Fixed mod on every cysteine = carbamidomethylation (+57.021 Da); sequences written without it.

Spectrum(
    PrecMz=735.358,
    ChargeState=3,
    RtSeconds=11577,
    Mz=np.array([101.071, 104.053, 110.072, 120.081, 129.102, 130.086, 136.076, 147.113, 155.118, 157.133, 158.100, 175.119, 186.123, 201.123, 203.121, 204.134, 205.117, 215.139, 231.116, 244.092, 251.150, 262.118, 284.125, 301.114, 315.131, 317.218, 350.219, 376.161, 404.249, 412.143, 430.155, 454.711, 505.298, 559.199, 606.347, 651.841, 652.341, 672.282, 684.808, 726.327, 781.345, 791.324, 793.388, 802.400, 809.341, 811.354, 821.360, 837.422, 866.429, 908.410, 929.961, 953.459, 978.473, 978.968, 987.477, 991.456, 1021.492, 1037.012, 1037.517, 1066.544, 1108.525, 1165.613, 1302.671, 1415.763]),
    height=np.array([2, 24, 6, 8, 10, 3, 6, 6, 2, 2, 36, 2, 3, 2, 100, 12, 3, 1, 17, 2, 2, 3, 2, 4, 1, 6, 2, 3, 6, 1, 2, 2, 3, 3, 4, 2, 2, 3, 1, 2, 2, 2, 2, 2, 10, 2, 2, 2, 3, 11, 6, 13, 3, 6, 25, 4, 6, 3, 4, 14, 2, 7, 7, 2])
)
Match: MVN(deam)GQEELHVISMETTSIGK (0.98)
PTMs: deamidation on N3
Elemental formula: C92H154N24O34S2
Matched intensity: 72%
Protein: Protein-glutamine gamma-glutamyltransferase 4 (TGM4, P49221)
Observed mass: 2203.052 Da
Residues whose order the peaks leave open: G4-Q5, M13-E14
Fragment matches:
101.07 → immonium Q
104.05 → immonium M
110.07 → immonium H
129.10 → y1-H2O
130.09 → y1-NH3
147.11 → y1
186.12 → y2-H2O
201.12 → IS internal
203.12 → a2
204.13 → y2
231.12 → b2
251.15 → LH internal
301.11 → N(deam)GQ internal
315.13 → GQE internal
317.22 → y3
350.22 → LHV internal
404.25 → y4
430.16 → N(deam)GQE internal
505.30 → y5
606.35 → y6
651.84 → y12(2+)
652.34 → y12(2+) isotope
837.42 → y15(2+)
866.43 → y8
929.96 → y17(2+)
953.46 → y9
978.47 → y18-H2O(2+)
978.97 → y18-NH3(2+)
987.48 → y18(2+)
1037.01 → y19(2+)
1037.52 → y19(2+) isotope
1066.54 → y10
1165.61 → y11
1302.67 → y12
1415.76 → y13

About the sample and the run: Sample origin: Homo sapiens. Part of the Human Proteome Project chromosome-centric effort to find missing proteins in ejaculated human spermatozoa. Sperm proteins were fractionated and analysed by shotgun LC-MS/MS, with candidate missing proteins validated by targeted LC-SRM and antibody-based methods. Sample details: material: ejaculated spermatozoa. Protein cleavage by trypsin. Fragmentation | HCD.